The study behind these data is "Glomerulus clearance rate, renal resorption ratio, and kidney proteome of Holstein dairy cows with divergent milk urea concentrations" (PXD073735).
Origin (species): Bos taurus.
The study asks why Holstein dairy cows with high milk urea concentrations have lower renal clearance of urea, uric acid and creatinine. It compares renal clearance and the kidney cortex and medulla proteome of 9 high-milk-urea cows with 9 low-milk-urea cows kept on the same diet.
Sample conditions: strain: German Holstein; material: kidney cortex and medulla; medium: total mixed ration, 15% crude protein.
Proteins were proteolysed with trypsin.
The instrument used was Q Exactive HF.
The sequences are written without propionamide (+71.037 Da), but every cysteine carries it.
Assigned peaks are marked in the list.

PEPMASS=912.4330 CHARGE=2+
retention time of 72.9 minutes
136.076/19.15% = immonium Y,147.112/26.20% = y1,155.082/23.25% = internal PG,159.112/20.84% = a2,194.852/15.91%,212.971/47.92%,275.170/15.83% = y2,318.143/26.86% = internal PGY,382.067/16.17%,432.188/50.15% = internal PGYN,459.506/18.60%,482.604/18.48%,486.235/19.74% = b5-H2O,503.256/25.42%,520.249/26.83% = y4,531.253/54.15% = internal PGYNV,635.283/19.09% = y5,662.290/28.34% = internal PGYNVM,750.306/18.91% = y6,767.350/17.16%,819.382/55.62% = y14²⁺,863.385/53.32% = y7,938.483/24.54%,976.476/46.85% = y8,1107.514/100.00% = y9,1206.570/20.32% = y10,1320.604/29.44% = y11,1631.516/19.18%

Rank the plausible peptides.
SVPGYNVMILDDNMQK (99%)

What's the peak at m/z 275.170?
m/z 275.170 is assigned as y2, that is, the last 2 residues (QK), charge 1+.

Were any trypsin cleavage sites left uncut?
None were missed.

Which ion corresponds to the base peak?
m/z 1107.514 represents y9, namely the last 9 residues (MILDDNMQK), charge 1+.

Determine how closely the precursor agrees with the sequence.
By calculation the m/z is 912.4370, which means an error of -4.3 ppm.